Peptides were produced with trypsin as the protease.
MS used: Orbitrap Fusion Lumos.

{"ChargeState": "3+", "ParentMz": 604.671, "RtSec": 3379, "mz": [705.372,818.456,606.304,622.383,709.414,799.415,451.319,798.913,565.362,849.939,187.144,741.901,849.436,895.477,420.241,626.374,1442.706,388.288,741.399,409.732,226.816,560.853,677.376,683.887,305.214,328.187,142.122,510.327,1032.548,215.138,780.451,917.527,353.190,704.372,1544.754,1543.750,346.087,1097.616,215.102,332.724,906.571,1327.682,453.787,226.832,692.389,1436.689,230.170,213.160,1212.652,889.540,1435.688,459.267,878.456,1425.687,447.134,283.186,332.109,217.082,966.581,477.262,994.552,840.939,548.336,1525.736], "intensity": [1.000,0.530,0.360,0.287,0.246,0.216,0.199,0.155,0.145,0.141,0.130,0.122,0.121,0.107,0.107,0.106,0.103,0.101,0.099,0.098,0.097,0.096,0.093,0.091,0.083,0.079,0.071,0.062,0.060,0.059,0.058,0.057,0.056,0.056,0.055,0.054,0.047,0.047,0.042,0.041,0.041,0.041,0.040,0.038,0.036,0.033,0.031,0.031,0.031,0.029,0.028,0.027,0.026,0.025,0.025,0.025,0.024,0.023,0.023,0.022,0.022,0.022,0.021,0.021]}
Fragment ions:
451.319  y1
565.362  y2
283.186  y2 2+
622.383  y3
709.414  y4
780.451  y5
895.477  y6
994.552  y7
420.241  b1
477.262  b2
606.304  b3
705.372  b4
818.456  b5
917.527  b6
1032.548  b7
548.336  y2-NH3
692.389  y4-NH3
878.456  y6-NH3
677.376  a4
213.160  internal VL
215.102  internal VD
328.187  internal LVD
305.214  whole tag
Match: (+304.21)-N(+0.98)GEVLVDASGNK(+304.21), probability 99%
Formula: C65[13C]14H132N16[15N]4O27 | Theoretical neutral mass: 1810.9922 Da | Intensity explained: 57% | Cleavages seen: 11 of 11 | Protein match: PA14 domain-containing protein (Bd3184, Q6MIH4) | Taxon: Bdellovibrio bacteriovorus | Observed mass: 1810.991 Da